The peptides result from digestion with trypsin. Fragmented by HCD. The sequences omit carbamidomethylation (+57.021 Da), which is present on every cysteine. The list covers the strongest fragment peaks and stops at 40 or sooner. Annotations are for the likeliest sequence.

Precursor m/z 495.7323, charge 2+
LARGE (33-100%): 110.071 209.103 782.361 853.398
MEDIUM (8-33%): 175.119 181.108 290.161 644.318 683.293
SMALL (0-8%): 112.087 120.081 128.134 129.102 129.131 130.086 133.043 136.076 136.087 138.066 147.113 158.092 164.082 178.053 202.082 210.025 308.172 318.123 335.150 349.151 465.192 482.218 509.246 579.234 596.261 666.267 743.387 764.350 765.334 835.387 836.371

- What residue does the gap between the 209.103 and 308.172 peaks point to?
  The interval measures 99.069 and matches valine (V), residue mass 99.068.

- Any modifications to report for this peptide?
  Nope.

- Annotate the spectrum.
  175.119 is y1 +R, 335.150 is y2 +C, 482.218 is y3 +F, 596.261 is y4 +N, 683.293 is y5 +S, 782.361 is y6 +V, 853.398 is y7 +A, 209.103 is b2 +HA, 308.172 is b3 +V, 509.246 is b5 +SN, 158.092 is y1-17, 318.123 is y2-17, 465.192 is y3-17, 579.234 is y4-17, 666.267 is y5-17, 764.350 is y6-18, 765.334 is y6-17, 835.387 is y7-18, 836.371 is y7-17, 290.161 is b3-18, 181.108 is a2, 202.082 is internal SN, 349.151 is internal SNF, 110.071 is H immonium, 112.087 is R-17 immonium, 120.081 is F immonium, 133.043 is C(cam) immonium

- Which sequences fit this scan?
  HAVSNFCR
Estimated probability: 99%
Alternatives: none

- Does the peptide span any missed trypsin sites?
  Zero missed sites.

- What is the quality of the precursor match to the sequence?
  The calculated m/z is 495.7323, so the error is -0.1 ppm.